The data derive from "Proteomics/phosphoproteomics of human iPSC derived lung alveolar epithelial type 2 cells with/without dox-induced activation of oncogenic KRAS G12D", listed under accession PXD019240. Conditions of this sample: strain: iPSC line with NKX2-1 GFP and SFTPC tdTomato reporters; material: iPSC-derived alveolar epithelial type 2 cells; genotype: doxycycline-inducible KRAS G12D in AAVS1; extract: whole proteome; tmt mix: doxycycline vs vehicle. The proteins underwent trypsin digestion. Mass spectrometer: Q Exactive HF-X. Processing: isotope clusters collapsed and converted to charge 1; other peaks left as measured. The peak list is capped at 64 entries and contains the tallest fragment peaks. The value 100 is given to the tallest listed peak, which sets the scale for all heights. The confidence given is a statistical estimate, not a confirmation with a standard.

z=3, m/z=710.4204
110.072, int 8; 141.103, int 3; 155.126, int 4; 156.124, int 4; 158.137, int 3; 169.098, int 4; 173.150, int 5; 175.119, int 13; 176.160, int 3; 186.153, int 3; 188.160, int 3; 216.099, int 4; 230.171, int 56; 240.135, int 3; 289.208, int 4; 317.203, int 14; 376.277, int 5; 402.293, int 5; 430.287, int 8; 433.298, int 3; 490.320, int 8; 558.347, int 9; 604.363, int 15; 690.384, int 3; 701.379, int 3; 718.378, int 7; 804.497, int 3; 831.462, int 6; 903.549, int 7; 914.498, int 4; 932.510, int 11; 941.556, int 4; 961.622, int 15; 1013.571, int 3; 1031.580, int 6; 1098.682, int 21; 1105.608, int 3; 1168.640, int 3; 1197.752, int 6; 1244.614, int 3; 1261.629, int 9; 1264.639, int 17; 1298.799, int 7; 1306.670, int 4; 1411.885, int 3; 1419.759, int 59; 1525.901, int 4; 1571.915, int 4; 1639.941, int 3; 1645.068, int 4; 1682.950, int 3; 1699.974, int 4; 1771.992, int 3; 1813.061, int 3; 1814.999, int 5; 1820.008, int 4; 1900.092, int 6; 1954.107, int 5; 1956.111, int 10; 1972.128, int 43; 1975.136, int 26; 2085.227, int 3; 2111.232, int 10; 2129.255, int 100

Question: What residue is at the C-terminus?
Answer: It is lysine (K).

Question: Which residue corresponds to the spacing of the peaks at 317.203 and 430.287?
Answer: The distance between the peaks is 113.084, which fits the residue mass of leucine or isoleucine (L/I), 113.084.

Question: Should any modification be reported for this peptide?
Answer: Yes, this peptide carries a TMT 6/10/11-plex tag on the N-terminus, carbamidomethylation on C4, a TMT 6/10/11-plex tag on K9 and a TMT 6/10/11-plex tag on K13.

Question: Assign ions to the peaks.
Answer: 376.277 is y1+, 433.298 is y2+, 490.320 is y3+, 604.363 is y4+, 961.622 is y5+, 1098.682 is y6+, 1197.752 is y7+, 1298.799 is y8+, 1411.885 is y9+, 1571.915 is y10+, 1699.974 is y11+, 1813.061 is y12+, 317.203 is b1+, 430.287 is b2+, 558.347 is b3+, 718.378 is b4+, 831.462 is b5+, 932.510 is b6+, 1031.580 is b7+, 1168.640 is b8+, 1525.901 is b9+, 1639.941 is b10+, 1682.950 is y11-NH3+, 914.498 is b6-H2O+, 1013.571 is b7-H2O+, 289.208 is a1+, 402.293 is a2+, 690.384 is a4+, 2129.255 is p+, 110.072 is imm H, 230.171 is tag ion

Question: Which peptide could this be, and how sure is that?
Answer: [TMT6plex]-SIQC[Carbamidomethyl]LTVHK[TMT6plex]NGGK[TMT6plex]
Reliability: 99%

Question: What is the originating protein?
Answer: WD repeat-containing protein 1 (WDR1, O75083), residues 322 to 334.

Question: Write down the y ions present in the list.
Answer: y1, y2, y3, y4, y5, y6, y7, y8, y9, y10, y11 and y12.

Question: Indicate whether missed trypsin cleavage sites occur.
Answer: 1, C-terminal to K9.